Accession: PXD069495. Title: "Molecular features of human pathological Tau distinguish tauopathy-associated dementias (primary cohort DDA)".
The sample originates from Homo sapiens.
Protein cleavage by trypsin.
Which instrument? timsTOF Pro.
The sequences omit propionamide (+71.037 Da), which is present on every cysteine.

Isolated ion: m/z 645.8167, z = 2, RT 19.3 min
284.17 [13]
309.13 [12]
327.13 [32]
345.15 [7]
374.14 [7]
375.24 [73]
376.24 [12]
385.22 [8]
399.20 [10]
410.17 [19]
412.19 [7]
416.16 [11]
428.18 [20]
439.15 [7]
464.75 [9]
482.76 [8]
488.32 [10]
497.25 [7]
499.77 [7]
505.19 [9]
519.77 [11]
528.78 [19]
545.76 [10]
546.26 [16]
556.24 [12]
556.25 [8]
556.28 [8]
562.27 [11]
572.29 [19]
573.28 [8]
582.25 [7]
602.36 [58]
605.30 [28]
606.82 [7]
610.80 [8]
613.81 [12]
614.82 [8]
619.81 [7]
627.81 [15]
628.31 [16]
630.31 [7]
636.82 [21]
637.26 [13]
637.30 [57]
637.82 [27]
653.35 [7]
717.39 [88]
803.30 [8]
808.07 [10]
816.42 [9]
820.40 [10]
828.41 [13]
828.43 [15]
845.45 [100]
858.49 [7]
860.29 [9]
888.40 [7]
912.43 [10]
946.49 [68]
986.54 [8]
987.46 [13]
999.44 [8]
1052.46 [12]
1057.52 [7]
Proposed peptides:
1. ESQTQDNITVR - firm
Chemical formula: C51H87N17O22 | Error: -1.8 ppm | Bond coverage: 6 of 10 | Protein's organism: Homo sapiens | Neutral mass: 1289.619 Da | Residues the ladder does not order: E1-Q3, T9-R11
Peaks accounted for:
mz,ion
327.13,b3-H2O
375.24,y3
428.18,b4-H2O
464.75,y8-H2O++
488.32,y4
528.78,y9-H2O++
556.24,b5-H2O
572.29,y10-H2O++
602.36,y5
636.82,precursor-H2O++
637.30,precursor-NH3++
717.39,y6
845.45,y7
946.49,y8
999.44,b9-H2O
1057.52,y9-NH3